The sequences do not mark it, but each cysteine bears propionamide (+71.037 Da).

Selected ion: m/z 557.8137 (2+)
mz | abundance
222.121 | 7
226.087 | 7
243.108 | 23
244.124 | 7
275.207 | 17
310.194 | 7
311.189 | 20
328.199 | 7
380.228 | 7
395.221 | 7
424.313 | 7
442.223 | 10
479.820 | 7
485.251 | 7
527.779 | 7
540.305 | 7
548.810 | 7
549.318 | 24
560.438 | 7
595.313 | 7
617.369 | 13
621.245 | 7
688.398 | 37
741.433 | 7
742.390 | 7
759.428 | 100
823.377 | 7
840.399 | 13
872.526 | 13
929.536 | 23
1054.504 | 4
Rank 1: ANGLAANLDKK
Probability: 0.99
Theoretical neutral mass: 1113.6142 Da
Matched intensity: 58%
Bond coverage: 6 of 10
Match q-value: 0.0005
Precursor neutral mass: 1113.613 Da
Stretches of unproven order: A1-N2, N7-D9
Labelled peaks: b3 at 243.108 | y2 at 275.207 | y7 2+ at 380.228 | p-H2O 2+ at 548.810 | y5 at 617.369 | y6 at 688.398 | y7-H2O at 741.433 | y7 at 759.428 | y8 at 872.526 | y9 at 929.536

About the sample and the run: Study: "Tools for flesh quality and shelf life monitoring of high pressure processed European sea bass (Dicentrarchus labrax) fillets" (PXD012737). Species: Dicentrarchus labrax. Experimental condition: run type: pooled QC. Proteolysis was carried out with trypsin. Instrument used: TripleTOF 5600.